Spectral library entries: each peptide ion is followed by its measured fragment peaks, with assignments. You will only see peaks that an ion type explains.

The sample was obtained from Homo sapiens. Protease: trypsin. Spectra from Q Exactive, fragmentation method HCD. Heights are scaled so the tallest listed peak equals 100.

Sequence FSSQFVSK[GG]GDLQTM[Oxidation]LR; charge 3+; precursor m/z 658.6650
(101.072,16) "Q immonium"
(120.081,100) "F immonium"
(175.119,26) "y_1"
(207.113,30) "a_2"
(216.098,19) "SQ internal"
(235.108,20) "b_2"
(363.167,8) "SQF internal"
(450.200,9) "b_4"
(472.290,9) "y_4-CH4SO"
(536.288,16) "y_4"
(596.314,8) "y_9++"
(600.350,8) "y_5-CH4SO"
(639.830,8) "y_10++"
(664.349,10) "y_5"
(713.434,8) "y_6-CH4SO"
(777.430,8) "y_6"
(885.481,13) "y_8-CH4SO"
(949.480,19) "y_8"
Reliability: 0.99

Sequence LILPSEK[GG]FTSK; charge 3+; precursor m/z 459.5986
(120.081,78) "F immonium"
(129.103,35) "y_1-H2O"
(130.087,22) "y_1-NH3"
(147.113,31) "y_1"
(157.097,7) "PS-CO internal"
(185.092,10) "PS internal"
(199.181,100) "a_2"
(227.176,44) "b_2"
(234.145,14) "y_2"
(335.193,11) "y_3"
(390.214,18) "K[GG]F internal"
(482.262,14) "y_4"
(510.261,8) "y_8-H2O++"
(519.268,60) "y_8++"
(724.401,8) "y_5"
(853.442,6) "y_6"
(940.475,20) "y_7"
(1037.526,10) "y_8"
Reliability: 0.99

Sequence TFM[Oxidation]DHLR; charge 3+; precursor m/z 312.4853
(110.072,14) "H immonium"
(120.081,100) "F immonium"
(175.119,46) "y_1"
(213.135,14) "y_3++"
(221.129,15) "a_2"
(231.113,20) "b_2-H2O"
(249.124,11) "b_2"
(288.203,12) "y_2"
(344.166,11) "y_5++"
(425.262,20) "y_3"
(540.291,17) "y_4"
(623.327,13) "y_5-CH4SO"
Reliability: 0.99